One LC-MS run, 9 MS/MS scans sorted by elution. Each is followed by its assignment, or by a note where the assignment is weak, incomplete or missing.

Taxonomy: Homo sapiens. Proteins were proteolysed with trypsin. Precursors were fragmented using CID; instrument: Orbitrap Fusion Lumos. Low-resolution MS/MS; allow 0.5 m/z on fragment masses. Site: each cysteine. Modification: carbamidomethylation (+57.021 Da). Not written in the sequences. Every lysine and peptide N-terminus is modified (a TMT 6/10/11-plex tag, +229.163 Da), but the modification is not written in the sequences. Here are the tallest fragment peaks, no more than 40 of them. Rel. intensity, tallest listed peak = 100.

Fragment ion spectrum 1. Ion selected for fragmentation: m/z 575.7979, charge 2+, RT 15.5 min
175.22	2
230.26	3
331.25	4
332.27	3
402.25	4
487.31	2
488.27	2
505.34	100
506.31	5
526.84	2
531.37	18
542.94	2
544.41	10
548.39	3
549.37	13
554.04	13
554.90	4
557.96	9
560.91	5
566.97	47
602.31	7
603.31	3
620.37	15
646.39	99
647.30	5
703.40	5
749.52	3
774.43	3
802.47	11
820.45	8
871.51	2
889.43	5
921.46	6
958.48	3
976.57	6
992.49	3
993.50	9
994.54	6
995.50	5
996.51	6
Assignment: TAEN(deam)GVSSR (0.99)
Modifications: deamidation on N4; Calculated mass: 1149.5829 Da; Bond coverage: 8 of 8; Species: Homo sapiens
Fragment matches:
m/z 505.34: y5+
m/z 646.39: b4+
m/z 566.97: parent-H2O++
m/z 531.37: b3+
m/z 620.37: y6+
m/z 802.47: b6+
m/z 820.45: y8+
m/z 602.31: y6-H2O+
m/z 976.57: b8+
m/z 647.30: b4+ 13C
m/z 703.40: b5+
m/z 889.43: b7+
m/z 506.31: y5+ 13C
m/z 402.25: b2+
m/z 749.52: y7+
m/z 958.48: b8-H2O+
m/z 774.43: a6+
m/z 487.31: y5-H2O+
m/z 871.51: b7-H2O+
m/z 175.22: y1+

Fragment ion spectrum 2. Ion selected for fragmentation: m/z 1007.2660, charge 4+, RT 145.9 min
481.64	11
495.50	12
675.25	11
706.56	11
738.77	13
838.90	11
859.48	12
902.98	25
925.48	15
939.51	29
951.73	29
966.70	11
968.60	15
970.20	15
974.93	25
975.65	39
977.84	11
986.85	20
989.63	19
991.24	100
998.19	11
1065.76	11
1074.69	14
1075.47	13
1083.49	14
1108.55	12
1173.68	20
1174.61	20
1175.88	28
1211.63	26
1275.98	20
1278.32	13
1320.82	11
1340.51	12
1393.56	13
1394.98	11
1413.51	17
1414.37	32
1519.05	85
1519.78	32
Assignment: FSQM(ox)LHPIFEEASDVIKEEFPNENQVVFAR via the M+1 peak (0.85)
Modifications: oxidation on M4; Calculated mass: 4024.0446 Da; Bond coverage: 9 of 29; Species: Homo sapiens
Fragment matches:
m/z 1519.05: y24++
m/z 951.73: b20+++
m/z 939.51: b14++
m/z 1175.88: y18++
m/z 1275.98: y20++
m/z 1173.68: y10+
m/z 1413.51: y22++
m/z 968.60: y14++
m/z 1074.69: y16++
m/z 738.77: b10++
m/z 495.50: b6++
m/z 1340.51: y21++
m/z 1065.76: y16-H2O++
m/z 1320.82: y11+
m/z 838.90: b12++

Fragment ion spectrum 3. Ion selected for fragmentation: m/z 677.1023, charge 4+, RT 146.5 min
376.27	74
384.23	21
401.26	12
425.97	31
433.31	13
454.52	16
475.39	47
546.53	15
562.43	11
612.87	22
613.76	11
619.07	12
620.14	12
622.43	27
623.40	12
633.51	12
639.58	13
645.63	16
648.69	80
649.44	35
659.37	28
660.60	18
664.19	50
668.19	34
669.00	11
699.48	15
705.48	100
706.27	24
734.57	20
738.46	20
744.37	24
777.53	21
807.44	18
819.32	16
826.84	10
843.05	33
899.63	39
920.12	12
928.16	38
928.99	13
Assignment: FCVSDTENNLGFALGPMFVK via the M+1 peak (0.90)
Modifications: only the fixed ones; Calculated mass: 2703.3806 Da; Bond coverage: 10 of 19; Species: Homo sapiens
Fragment matches:
m/z 648.69: y10++
m/z 376.27: y1+
m/z 475.39: y2+
m/z 899.63: b14++
m/z 928.16: b15++
m/z 843.05: b13++
m/z 425.97: y5++
m/z 622.43: y3+
m/z 807.44: b12++
m/z 819.32: y13++
m/z 454.52: y6++
m/z 546.53: y8++
m/z 623.40: y3+ 13C
m/z 620.14: y9++

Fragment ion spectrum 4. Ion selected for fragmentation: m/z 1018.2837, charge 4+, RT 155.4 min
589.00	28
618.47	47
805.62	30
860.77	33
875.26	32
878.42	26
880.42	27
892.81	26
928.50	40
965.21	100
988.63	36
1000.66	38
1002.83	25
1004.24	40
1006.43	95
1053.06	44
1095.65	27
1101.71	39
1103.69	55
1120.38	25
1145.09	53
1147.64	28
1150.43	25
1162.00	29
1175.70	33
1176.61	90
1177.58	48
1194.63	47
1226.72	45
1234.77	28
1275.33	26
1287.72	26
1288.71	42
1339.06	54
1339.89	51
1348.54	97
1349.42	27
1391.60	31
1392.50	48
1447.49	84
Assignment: SLSLNPFLWSPFESLCEIGEKPDPDQTFK via the M+1 peak (0.40); SLSLNPFLWSPFESLCEIGEKPDPDQ(deam)TFK (0.40)
Fragment matches (top candidate):
m/z 1348.54: y19++
m/z 1176.61: y8+
m/z 1447.49: b21++
m/z 1177.58: y8+ 13C
m/z 928.50: y20+++
m/z 1101.71: b8+
m/z 988.63: b7+
m/z 1175.70: b18++
m/z 1391.60: y20++
m/z 1162.00: y16++
m/z 1147.64: y25+++
m/z 589.00: y8++
m/z 1287.72: b9+

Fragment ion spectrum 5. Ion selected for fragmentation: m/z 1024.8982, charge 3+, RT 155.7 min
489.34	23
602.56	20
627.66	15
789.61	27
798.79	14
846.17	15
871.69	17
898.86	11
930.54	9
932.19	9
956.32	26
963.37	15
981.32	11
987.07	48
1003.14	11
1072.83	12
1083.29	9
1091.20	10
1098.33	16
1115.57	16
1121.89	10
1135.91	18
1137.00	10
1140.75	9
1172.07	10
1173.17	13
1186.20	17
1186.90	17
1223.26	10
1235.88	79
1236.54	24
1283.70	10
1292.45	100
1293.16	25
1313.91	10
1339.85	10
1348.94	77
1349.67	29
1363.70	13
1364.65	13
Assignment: HTDSLFPILLQTLSDESDEVILK via the M+1 peak (0.75); HTDSLFPILLQ(deam)TLSDESDEVILK (0.25)
Species: Homo sapiens
Fragment matches (top candidate):
m/z 1292.45: b21++
m/z 1235.88: b20++
m/z 1348.94: b22++
m/z 789.61: y12++ or b12-H2O++
m/z 956.32: b15++
m/z 489.34: y2+
m/z 602.56: y3+
m/z 1186.20: b19++
m/z 846.17: b13-H2O++
m/z 627.66: b9++
m/z 798.79: b12++
m/z 1364.65: y10+ 13C
m/z 1363.70: y10+
m/z 898.86: b14++
m/z 1121.89: b18++
m/z 1339.85: b22-H2O++
m/z 930.54: b6+
m/z 1140.75: b8+

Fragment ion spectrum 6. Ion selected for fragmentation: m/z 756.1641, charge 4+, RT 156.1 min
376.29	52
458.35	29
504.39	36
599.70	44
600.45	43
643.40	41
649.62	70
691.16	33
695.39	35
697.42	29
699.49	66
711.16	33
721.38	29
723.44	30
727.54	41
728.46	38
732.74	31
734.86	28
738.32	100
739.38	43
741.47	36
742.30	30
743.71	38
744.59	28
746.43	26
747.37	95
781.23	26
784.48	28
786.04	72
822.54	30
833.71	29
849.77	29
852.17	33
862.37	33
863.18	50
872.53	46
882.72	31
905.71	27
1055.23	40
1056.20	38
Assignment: DVEENVGLIVYNGAMVDVGSLLQK via the M+1 peak (0.90)
Modifications: only the fixed ones; Calculated mass: 3019.6306 Da; Bond coverage: 6 of 23; Species: Homo sapiens
Fragment matches:
m/z 376.29: y1+
m/z 504.39: y2+
m/z 862.37: y14++
m/z 852.17: b14++
m/z 458.35: b6++
m/z 781.23: y13++

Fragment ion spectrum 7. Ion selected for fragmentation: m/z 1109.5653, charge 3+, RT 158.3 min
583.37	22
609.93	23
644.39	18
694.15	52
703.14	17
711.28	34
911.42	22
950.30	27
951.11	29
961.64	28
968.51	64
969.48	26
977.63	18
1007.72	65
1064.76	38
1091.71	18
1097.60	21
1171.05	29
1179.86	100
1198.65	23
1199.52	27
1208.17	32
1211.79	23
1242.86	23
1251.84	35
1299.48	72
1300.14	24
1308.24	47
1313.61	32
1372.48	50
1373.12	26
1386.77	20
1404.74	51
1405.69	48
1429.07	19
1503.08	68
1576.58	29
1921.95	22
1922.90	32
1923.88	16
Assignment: HGFMQFIQSVPVAEVLDTEGSIQNFFR via the M+1 peak (0.99)
Modifications: only the fixed ones; Calculated mass: 3324.6804 Da; Bond coverage: 14 of 26; Species: Homo sapiens
Fragment matches:
m/z 1179.86: b19++
m/z 1503.08: b25++
m/z 968.51: y8+
m/z 1404.74: b10+
m/z 1372.48: b23++
m/z 1405.69: b10+ 13C
m/z 1308.24: b22++
m/z 1064.76: b17++
m/z 1251.84: b21++
m/z 711.28: y5+
m/z 1313.61: y11+
m/z 1208.17: b20++
m/z 1922.90: y17+ 13C
m/z 1171.05: b19-NH3++ or b19-H2O++
m/z 1576.58: b26++
m/z 961.64: y17++
m/z 950.30: b15++ or y8-H2O+
m/z 1199.52: b20-H2O++ or b20-NH3++
m/z 969.48: y8+ 13C
m/z 609.93: b8++
m/z 1198.65: y10+
m/z 1242.86: b21-H2O++
m/z 911.42: y7+
m/z 583.37: y4+
m/z 1921.95: y17+
m/z 1097.60: y9+
m/z 1386.77: b10-H2O+
m/z 1429.07: b24++
m/z 977.63: b6+
m/z 703.14: b10++

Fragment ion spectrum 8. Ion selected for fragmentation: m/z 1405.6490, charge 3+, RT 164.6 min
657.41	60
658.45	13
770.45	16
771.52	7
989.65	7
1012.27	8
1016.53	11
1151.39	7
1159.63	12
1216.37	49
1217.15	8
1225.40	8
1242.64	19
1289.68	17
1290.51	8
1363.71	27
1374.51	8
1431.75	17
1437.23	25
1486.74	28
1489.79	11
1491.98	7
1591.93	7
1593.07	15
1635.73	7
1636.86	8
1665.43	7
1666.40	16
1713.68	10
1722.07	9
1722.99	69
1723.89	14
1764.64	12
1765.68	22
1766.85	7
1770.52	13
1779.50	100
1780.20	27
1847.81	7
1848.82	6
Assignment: GGVDTDELDSN(deam)VDDWEEETIEFFVTEEIIPLGNQE via the M+1 peak (0.50); GGVDTDELDSNVDDWEEETIEFFVTEEIIPLGNQE via the M+2 peak (0.05)
Fragment matches (top candidate):
m/z 1779.50: b29++
m/z 1722.99: b28++
m/z 657.41: y6+
m/z 1216.37: b20-H2O++
m/z 1486.74: b24++
m/z 1363.71: b22++
m/z 1437.23: b23++
m/z 1242.64: y11+
m/z 1666.40: b27++
m/z 770.45: y7+
m/z 658.45: y6+ 13C
m/z 1770.52: b29-H2O++
m/z 1016.53: b8+
m/z 1713.68: b28-H2O++
m/z 1225.40: b20++
m/z 1636.86: y14+ 13C
m/z 989.65: b16++
m/z 771.52: y7+ 13C
m/z 1635.73: y14+

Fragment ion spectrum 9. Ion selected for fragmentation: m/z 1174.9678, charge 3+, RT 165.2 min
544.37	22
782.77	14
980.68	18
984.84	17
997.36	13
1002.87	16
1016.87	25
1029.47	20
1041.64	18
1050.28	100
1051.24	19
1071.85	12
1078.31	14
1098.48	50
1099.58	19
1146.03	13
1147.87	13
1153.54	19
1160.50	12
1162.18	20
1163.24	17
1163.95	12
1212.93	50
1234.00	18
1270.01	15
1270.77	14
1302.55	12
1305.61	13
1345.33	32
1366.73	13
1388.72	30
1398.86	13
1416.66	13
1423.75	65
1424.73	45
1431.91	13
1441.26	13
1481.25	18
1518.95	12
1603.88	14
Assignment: IEEAQLANPDIPLGPAENFLMTLASIGGLAAR via the M+1 peak (0.85)
Modifications: only the fixed ones; Calculated mass: 3520.8802 Da; Bond coverage: 8 of 31; Species: Homo sapiens
Fragment matches:
m/z 1050.28: y21++
m/z 1423.75: b11+
m/z 1098.48: b8+
m/z 1212.93: y24++
m/z 1424.73: b11+ 13C
m/z 1345.33: b23-H2O++
m/z 544.37: y6+
m/z 1029.47: y11+
m/z 1099.58: b8+ 13C
m/z 1270.01: y25++
m/z 1305.61: y26++
m/z 1160.50: y12+
m/z 1163.95: y23++